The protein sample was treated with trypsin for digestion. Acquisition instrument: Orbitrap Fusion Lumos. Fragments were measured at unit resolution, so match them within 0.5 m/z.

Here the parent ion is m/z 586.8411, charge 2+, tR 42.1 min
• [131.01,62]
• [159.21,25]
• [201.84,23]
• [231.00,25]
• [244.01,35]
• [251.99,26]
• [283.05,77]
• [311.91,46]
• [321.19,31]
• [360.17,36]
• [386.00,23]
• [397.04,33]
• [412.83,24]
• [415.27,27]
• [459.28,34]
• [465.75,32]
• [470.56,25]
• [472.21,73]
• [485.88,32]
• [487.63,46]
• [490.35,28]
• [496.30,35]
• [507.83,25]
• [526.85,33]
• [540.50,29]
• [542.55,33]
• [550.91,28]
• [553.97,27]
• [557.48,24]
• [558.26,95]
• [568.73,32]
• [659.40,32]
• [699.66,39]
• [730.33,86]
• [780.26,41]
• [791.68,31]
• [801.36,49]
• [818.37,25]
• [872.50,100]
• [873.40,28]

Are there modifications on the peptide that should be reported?
No, none to report.

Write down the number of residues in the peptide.
Its length is 13 residues.

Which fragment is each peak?
872.50 (y9+), 558.26 (y5+ or y12++), 730.33 (y7+), 283.05 (b4-H2O+), 472.21 (y10++), 801.36 (y8+), 360.17 (y3+), 459.28 (y4+), 659.40 (y6+), 873.40 (y9+ M+1)

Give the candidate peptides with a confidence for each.
GATAAAATVVGKR
Match probability: 99%

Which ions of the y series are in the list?
y3, y4, y6, y7, y8, y9 and y10.

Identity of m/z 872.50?
The identity of the m/z 872.50 peak is y9+: the last 9 residues (AAATVVGKR), charge 1+.

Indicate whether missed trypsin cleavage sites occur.
Yes, 1; the enzyme did not cut after K12.